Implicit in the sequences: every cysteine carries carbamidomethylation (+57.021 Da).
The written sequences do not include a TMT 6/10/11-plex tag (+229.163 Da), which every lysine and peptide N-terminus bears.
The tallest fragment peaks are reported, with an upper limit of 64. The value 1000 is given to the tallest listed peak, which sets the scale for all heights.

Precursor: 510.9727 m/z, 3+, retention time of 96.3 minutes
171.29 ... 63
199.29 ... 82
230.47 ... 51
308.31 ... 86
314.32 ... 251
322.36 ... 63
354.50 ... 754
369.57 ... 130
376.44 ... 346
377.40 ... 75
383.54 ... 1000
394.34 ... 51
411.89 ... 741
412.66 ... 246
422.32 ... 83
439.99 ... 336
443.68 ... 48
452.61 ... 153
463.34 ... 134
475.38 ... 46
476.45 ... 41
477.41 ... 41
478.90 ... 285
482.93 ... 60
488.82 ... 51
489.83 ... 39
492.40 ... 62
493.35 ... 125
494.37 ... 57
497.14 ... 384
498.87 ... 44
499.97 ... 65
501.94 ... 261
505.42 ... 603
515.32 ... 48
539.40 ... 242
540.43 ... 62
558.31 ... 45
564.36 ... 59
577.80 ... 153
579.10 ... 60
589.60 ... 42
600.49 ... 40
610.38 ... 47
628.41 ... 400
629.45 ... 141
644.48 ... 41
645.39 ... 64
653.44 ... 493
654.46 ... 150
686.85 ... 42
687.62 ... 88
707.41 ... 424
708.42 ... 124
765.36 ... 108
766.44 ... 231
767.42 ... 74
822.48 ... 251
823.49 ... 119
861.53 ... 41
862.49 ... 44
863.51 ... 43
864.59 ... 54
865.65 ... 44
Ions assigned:
376.44,y1 +K
539.40,y2 +Y
653.44,y3 +N
766.44,y4 +L
452.61,y5^2 +H
515.32,b3 +EVG
628.41,b4 +I
765.36,b5 +H
439.99,b6^2 +L
497.14,b7^2 +N
610.38,b4-18
383.54,b5^2 or y4^2
505.42,precursor-18^3
377.40,y1 13C
540.43,y2 13C
629.45,b4 13C
654.46,y3 13C
767.42,y4 13C
Ranked matches:
#1 EVGIHLNYK - 98%
Modifications: only the fixed ones | Precursor mass error: -0.6 ppm | Intensity explained: 46% | Bonds covered: 6 of 8 | From protein: Complement component receptor 1-like protein (Cr1l, Q64735) | Species: Mus musculus | Neutral mass: 1529.896 Da | Order not fixed by the main ion series: E1-G3

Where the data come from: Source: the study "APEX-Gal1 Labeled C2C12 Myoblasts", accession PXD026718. Species: Mus musculus. Recorded for this sample: strain: C2C12; material: myoblast cells; treatment: APEX-galectin-1 proximity labeling; extract: streptavidin enrichment of biotinylated proteins. Protein cleavage by trypsin. MS2 spectra: CID, acquired on Orbitrap Fusion. Fragments were measured at unit resolution, so match them within 0.5 m/z.